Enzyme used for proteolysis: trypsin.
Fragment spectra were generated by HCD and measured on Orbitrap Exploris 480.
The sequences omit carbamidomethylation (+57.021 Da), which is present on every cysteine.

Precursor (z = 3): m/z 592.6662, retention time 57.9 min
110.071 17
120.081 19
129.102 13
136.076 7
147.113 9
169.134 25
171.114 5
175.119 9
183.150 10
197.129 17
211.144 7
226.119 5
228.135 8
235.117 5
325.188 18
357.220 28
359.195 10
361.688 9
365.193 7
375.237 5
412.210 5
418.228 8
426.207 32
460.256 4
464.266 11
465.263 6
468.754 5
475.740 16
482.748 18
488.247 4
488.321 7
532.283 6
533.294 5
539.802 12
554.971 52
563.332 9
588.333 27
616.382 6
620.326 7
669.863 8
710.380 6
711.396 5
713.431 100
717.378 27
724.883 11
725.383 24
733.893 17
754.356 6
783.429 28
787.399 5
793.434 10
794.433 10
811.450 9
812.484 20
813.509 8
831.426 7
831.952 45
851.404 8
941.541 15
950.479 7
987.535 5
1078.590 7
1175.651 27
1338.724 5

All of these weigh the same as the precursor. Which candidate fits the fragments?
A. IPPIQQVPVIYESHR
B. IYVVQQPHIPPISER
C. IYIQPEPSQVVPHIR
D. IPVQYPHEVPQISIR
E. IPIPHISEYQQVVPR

Pick D, IPVQYPHEVPQISIR.

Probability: 0.99
Fragment annotation:
ion	m/z
H immonium	110.071
Y immonium	136.076
internal PV-CO	169.134
y1	175.119
a2	183.150
internal PV	197.129
b2	211.144
internal PQ	226.119
internal PVQ	325.188
y6 2+	357.220
y3	375.237
b7 2+	418.228
b8 2+	482.748
y4	488.321
b9 2+	532.283
y9 2+	539.802
y14 3+	554.971
y10 2+	588.333
y5	616.382
y11 2+	669.863
y6	713.431
y12-H2O 2+	724.883
y12-NH3 2+	725.383
y12 2+	733.893
y13 2+	783.429
y14 2+	831.952
y8	941.541
y9	1078.590
y10	1175.651
y11	1338.724
Further peaks fit a co-eluting peptide: NLHVVFTMNPSSEGLK (3+), giving y1 147.113, b2 228.135, b3 365.193, b4 464.266, y5 533.294, b5 563.332, y6 620.326, y7 717.378, b7 811.450, y8 831.426